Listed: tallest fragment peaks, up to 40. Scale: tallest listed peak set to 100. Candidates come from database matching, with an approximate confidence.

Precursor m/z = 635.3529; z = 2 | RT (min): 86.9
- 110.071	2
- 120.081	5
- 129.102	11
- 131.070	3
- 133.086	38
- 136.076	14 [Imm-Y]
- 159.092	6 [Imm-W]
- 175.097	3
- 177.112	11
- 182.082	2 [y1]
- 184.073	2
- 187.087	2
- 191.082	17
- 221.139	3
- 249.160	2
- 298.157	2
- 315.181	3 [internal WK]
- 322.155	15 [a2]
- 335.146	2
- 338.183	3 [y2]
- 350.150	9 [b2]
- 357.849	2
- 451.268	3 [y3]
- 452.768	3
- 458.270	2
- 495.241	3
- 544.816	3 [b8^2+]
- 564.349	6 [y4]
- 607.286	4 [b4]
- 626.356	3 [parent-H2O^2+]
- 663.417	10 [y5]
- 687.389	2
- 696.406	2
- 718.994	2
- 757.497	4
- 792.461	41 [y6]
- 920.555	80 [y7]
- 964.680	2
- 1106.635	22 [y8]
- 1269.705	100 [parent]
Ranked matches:
* YWKEVLLRY - confident
Chemical formula: C63H92N14O14; Monoisotopic mass: 1268.6917 Da; Cleavages seen: 8 of 8; Protein match: Histone acetyltransferase KAT7 (KAT7, O95251); Organism: Homo sapiens; Precursor neutral mass: 1268.691 Da; Residues whose order the peaks leave open: none

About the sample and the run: The sample was taken from Homo sapiens. Frozen tumour tissue was homogenised and lysed in CHAPS. MHC I complexes were immunoprecipitated with W6/32, eluted with acid and peptides desalted on C18 stage tips. Runs used a nanoLC Aurora 25 cm C18 column with a 106 min gradient on an Orbitrap Ascend in DDA mode. No protease digestion was performed before the peptides were measured. Mass spectrometer: Orbitrap Ascend.